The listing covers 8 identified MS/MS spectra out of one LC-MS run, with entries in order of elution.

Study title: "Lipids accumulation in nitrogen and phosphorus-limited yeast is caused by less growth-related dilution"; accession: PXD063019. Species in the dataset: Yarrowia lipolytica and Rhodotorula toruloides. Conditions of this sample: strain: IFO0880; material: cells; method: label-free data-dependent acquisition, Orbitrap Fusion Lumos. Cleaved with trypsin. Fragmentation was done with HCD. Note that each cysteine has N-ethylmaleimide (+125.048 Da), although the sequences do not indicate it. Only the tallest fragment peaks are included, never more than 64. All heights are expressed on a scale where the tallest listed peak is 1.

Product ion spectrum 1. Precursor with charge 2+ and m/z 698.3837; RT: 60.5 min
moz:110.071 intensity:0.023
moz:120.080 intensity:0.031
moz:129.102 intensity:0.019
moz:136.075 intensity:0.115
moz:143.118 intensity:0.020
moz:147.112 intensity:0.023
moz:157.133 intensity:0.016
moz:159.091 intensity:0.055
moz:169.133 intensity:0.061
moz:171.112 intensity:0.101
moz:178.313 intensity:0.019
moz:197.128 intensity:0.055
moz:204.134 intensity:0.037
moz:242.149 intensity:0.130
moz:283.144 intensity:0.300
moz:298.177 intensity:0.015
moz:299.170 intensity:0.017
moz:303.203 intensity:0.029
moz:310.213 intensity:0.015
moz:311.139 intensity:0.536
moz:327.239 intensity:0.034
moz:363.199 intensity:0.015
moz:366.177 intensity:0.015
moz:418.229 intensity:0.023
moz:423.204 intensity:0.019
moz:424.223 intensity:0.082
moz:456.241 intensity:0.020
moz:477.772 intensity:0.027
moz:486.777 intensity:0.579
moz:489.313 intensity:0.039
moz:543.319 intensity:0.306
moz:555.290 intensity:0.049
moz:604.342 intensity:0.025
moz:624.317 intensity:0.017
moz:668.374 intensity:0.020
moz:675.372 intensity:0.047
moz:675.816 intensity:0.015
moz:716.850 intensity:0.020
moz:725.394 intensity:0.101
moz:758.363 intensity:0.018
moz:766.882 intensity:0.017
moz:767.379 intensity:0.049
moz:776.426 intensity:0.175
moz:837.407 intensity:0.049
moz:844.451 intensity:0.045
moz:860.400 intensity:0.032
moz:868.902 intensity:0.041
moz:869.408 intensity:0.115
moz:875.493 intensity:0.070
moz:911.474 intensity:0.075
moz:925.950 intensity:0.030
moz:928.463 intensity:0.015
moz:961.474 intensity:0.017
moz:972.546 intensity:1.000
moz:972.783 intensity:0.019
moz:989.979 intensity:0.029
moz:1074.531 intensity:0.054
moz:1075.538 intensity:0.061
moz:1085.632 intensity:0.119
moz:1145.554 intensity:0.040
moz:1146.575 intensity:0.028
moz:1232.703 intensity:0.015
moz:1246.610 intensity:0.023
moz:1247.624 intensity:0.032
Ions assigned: 120.08 (imm(F)), 129.10 (y_1-18), 136.08 (imm(Y)), 147.11 (y_1), 169.13 (int PV-28), 197.13 (int PV), 283.14 (a_2), 298.18 (int PVT), 310.21 (int LPV), 311.14 (b_2), 424.22 (b_3), 477.77 (y_9-18^2), 486.78 (y_9^2), 489.31 (y_4), 543.32 (y_10^2), 604.34 (y_5), 675.37 (y_6), 776.43 (y_7), 875.49 (y_8), 972.55 (y_9), 1075.54 (b_10-18), 1085.63 (y_10), 1232.70 (y_11)
Candidate: YFLPVTADSVRK (0.99)
Calculated monoisotopic mass: 1394.7558 Da
Matched intensity: 71%
Bond coverage: 9 of 11
Peptide ends: one end was not made by the enzyme

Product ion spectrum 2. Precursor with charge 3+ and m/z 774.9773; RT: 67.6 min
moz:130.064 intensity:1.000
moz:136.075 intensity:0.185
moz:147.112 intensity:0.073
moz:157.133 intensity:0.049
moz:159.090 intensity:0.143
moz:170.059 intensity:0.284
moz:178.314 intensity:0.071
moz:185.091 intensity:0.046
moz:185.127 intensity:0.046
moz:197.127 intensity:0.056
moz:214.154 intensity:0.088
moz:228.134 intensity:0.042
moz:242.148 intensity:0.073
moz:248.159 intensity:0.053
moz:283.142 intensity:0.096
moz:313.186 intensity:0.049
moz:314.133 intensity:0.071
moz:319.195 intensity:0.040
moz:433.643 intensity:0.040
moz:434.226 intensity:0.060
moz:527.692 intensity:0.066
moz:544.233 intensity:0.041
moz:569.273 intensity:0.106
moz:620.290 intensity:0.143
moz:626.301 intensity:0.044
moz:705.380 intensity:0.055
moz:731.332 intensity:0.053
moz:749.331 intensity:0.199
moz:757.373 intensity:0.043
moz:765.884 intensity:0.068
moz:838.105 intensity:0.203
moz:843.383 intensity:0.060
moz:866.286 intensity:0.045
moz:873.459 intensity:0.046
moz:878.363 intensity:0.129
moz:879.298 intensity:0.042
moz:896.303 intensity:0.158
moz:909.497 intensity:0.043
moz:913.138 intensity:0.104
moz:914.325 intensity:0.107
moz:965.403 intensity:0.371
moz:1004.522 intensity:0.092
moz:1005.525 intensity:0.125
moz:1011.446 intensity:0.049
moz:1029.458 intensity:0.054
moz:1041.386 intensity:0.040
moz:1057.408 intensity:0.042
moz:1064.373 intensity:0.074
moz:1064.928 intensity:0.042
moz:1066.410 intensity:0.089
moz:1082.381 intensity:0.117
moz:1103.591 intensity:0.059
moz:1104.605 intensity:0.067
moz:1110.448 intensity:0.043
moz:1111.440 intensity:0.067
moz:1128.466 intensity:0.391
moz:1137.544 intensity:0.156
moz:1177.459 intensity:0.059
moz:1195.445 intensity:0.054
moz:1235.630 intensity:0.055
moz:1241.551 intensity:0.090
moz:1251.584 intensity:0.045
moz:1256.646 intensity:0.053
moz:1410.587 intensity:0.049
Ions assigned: 136.08 (imm(Y)), 147.11 (y_1), 157.13 (int LA-28), 159.09 (imm(W)), 185.13 (int LA), 214.15 (a_2), 242.15 (b_2), 248.16 (y_2), 313.19 (b_3), 319.20 (y_3), 434.23 (y_4), 620.29 (y_6), 731.33 (y_7-18), 749.33 (y_7), 878.36 (y_8), 896.30 (b_8), 965.40 (y_9), 1041.39 (y_18^2), 1064.37 (b_9-18), 1082.38 (b_9), 1110.45 (y_10-18), 1111.44 (y_10-17), 1128.47 (y_10), 1177.46 (b_10-18), 1195.45 (b_10), 1241.55 (y_11), 1410.59 (y_12-17)
Candidate: QLASQAEDWLYSEEGEDATK, carrying an iron(III) ion in place of three protons (+52.911 Da) at an undetermined site (0.90)

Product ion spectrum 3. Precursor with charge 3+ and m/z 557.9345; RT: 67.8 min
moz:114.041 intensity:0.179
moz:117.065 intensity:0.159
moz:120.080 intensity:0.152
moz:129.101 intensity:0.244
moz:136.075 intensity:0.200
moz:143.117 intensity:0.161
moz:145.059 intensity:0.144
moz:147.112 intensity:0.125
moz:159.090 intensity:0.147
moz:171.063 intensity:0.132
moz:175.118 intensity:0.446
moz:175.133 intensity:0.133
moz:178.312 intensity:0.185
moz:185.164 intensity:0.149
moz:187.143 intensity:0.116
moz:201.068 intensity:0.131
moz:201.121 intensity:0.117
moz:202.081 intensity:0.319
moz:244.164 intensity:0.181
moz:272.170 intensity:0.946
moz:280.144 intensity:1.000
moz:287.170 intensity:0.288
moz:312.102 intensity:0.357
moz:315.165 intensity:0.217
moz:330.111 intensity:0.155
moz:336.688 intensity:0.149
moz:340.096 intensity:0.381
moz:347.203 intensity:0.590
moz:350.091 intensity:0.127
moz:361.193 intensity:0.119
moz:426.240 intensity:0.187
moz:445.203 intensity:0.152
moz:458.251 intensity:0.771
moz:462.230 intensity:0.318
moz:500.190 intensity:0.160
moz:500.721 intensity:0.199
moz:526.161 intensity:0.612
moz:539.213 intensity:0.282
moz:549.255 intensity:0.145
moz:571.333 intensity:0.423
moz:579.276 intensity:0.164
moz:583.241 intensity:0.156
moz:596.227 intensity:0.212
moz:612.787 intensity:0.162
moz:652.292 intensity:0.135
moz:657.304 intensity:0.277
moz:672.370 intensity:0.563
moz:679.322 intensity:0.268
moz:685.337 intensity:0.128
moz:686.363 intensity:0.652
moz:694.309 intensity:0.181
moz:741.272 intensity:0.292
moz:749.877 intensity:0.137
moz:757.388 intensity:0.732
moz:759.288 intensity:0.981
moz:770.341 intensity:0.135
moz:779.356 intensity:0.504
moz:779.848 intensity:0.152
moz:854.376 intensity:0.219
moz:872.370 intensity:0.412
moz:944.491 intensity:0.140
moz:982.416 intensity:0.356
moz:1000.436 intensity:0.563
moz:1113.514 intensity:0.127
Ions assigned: 117.07 (a_2), 136.08 (imm(Y)), 145.06 (b_2), 175.12 (y_1), 202.08 (b_3), 280.14 (y_5^2), 287.17 (a_4), 315.17 (b_4), 336.69 (y_6^2), 347.20 (y_3), 445.20 (y_4-17), 462.23 (y_4), 539.21 (b_6), 596.23 (b_7), 672.37 (y_6), 679.32 (y_12^2), 741.27 (b_8-18), 759.29 (b_8), 854.38 (b_9-18), 872.37 (b_9), 982.42 (b_10-18), 1000.44 (b_10), 1113.51 (b_11)
Candidate: SGGLAEGYLQLPDATR + an aluminium ion in place of three protons (+23.958 Da) (site open) (0.90)

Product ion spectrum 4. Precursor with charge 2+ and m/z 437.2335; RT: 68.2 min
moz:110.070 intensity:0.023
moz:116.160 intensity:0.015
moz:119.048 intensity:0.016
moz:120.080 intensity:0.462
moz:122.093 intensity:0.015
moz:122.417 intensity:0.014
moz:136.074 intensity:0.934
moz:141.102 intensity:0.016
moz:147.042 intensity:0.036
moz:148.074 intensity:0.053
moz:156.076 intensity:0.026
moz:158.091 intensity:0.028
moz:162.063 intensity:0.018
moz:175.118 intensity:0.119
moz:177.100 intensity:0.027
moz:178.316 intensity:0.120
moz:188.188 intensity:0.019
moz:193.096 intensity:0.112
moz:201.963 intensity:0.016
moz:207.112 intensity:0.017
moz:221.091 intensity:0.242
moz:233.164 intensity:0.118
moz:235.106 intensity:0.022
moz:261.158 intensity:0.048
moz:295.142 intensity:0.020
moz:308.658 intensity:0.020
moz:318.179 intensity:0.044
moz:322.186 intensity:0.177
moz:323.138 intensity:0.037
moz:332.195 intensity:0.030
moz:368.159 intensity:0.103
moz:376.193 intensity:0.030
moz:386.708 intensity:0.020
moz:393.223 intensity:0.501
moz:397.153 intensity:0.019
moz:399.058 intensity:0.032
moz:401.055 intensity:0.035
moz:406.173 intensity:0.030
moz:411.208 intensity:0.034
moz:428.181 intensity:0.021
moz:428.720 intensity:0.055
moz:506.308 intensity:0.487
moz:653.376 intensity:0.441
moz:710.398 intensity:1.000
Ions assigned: 120.08 (imm(F)), 136.07 (imm(Y)), 158.09 (y_1-17), 175.12 (y_1), 193.10 (a_2), 221.09 (b_2), 233.16 (int FL-28), 261.16 (int FL), 318.18 (int GFL), 322.19 (y_2), 332.20 (int FLA), 368.16 (b_3), 376.19 (y_3-17), 393.22 (y_3), 428.72 (precursor-17^2), 506.31 (y_4), 653.38 (y_5), 710.40 (y_6)
Candidate: YGFLAFR (0.99)
Calculated monoisotopic mass: 872.4545 Da
Matched intensity: 87%
Bond coverage: 6 of 6
Peptide ends: one end was not made by the enzyme

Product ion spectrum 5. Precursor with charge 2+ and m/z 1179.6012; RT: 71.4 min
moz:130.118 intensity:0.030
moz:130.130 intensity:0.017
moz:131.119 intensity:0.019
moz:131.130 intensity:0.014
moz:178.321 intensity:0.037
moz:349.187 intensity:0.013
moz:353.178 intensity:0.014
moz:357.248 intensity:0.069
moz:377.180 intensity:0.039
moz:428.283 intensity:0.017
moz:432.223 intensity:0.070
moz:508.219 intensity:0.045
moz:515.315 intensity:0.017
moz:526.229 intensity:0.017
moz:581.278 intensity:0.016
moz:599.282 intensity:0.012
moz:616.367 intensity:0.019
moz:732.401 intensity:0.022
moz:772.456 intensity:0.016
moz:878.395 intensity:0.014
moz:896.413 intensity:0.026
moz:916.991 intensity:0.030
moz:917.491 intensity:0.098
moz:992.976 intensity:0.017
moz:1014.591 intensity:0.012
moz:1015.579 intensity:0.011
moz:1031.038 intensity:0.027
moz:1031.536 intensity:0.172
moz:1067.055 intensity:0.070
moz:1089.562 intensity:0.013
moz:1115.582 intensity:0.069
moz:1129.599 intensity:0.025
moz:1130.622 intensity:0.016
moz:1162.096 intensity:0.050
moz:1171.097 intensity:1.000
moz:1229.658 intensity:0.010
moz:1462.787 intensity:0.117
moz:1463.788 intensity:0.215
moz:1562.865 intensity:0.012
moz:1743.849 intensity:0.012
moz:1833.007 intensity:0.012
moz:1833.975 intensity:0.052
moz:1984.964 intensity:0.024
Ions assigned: 357.25 (y_3), 377.18 (b_4-18), 428.28 (y_4), 508.22 (b_5-18), 515.32 (y_5), 526.23 (b_5), 581.28 (int PAPMPS), 599.28 (int PMPSSV), 616.37 (y_6), 772.46 (y_8), 878.40 (b_9-18), 896.41 (b_9), 916.99 (y_18^2), 1014.59 (y_10), 1031.04 (y_20^2), 1129.60 (y_11), 1171.10 (precursor-17^2), 1462.79 (y_14), 1833.01 (y_18)
Candidate: EPAPMPSSVPHVDELGVTSAPLK (0.90)
Calculated monoisotopic mass: 2357.1937 Da
Matched intensity: 59%
Bond coverage: 10 of 22
Source protein: NADH-ubiquinone oxidoreductase (AAT19DRAFT_15947, A0A061AH69)
Peptide ends: one end was not made by the enzyme

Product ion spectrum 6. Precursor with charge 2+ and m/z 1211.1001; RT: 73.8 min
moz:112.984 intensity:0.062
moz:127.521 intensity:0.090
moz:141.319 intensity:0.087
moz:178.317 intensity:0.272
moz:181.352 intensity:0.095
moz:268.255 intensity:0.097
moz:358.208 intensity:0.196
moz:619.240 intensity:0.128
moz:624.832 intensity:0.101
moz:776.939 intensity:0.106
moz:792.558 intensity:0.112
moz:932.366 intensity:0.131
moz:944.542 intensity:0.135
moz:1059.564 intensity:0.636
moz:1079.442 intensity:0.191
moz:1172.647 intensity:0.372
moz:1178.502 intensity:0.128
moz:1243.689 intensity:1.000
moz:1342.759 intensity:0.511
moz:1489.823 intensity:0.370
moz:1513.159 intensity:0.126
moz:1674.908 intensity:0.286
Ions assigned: 358.21 (y_4), 619.24 (b_5), 932.37 (b_8), 944.54 (y_10), 1059.56 (y_11), 1079.44 (b_9), 1172.65 (y_12), 1178.50 (b_10), 1243.69 (y_13), 1342.76 (y_14), 1489.82 (y_15), 1674.91 (y_17)
Candidate: TMEQEQGQFVAIDTGTTLIGGPK (0.90)
Calculated monoisotopic mass: 2420.1893 Da
Matched intensity: 78%
Bond coverage: 9 of 22
Source protein: Aspartic peptidase domain-containing protein (FGENESH: predicted gene_5.79, A0A0K3CCM9)
Peptide ends: one end was not made by the enzyme

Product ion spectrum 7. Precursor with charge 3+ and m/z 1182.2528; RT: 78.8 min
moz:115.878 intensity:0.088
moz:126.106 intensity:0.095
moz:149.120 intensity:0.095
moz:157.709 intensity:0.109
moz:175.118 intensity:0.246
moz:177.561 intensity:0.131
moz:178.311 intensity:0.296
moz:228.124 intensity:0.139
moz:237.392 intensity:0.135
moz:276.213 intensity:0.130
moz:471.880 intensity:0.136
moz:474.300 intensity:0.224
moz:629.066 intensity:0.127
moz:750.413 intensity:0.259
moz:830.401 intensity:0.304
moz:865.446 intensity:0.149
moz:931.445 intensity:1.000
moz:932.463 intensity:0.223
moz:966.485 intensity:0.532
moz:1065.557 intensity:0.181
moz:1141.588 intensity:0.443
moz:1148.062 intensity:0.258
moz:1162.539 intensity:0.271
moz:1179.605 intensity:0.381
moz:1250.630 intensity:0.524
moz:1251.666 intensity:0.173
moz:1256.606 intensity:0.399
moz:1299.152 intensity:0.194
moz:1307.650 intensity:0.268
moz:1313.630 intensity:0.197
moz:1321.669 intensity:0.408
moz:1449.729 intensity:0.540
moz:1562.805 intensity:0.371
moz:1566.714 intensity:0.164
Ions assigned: 175.12 (y_1), 474.30 (y_4), 750.41 (y_6), 830.40 (b_8), 865.45 (y_7), 931.45 (b_9), 966.49 (y_8), 1065.56 (y_9), 1141.59 (b_11), 1148.06 (b_24^2), 1179.61 (y_10), 1250.63 (y_11), 1256.61 (b_12), 1299.15 (y_26-17^2), 1307.65 (y_26^2), 1313.63 (b_13), 1321.67 (y_12), 1449.73 (y_13), 1562.81 (y_14)
Candidate: RLEESSGATPLN(deam)GPANTGTGAIQAANVTDFESLVR (0.90)
Calculated monoisotopic mass: 3543.7441 Da
Matched intensity: 75%
Bond coverage: 16 of 34

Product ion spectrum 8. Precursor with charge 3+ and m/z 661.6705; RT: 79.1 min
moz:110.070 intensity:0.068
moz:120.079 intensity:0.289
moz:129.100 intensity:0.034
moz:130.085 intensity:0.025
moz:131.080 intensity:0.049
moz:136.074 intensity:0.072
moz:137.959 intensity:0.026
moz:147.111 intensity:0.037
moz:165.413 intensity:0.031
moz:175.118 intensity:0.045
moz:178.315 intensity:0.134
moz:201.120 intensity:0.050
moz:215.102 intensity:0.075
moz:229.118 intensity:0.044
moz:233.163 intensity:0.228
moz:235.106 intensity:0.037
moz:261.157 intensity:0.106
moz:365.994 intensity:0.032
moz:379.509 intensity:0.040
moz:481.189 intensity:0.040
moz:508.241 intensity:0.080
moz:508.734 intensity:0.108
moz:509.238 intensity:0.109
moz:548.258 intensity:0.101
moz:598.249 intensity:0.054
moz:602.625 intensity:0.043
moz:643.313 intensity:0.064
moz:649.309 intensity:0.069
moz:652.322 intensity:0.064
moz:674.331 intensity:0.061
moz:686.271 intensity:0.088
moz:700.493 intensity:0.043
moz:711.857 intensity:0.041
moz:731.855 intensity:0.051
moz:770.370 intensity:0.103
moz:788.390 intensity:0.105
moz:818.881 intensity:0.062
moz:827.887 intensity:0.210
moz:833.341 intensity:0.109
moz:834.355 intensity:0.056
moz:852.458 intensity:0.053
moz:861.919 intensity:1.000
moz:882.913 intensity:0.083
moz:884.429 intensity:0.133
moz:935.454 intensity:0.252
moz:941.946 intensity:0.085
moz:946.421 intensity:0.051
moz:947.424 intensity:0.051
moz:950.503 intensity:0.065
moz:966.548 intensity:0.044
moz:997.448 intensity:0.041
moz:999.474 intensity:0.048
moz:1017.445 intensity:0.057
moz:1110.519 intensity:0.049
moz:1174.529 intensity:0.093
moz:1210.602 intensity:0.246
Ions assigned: 110.07 (imm(H)), 120.08 (imm(F)), 136.07 (imm(Y)), 201.12 (int LD-28), 229.12 (int LD), 233.16 (a_2), 235.11 (int AY), 261.16 (b_2), 674.33 (y_11^2), 731.86 (y_12^2), 788.39 (y_13^2), 861.92 (y_14^2), 935.45 (y_15^2), 1210.60 (y_10)
Candidate: LFFLDHPYEAYRPTTL (0.90)
Calculated monoisotopic mass: 1981.9938 Da
Matched intensity: 48%
Bond coverage: 6 of 15
Peptide ends: one end was not made by the enzyme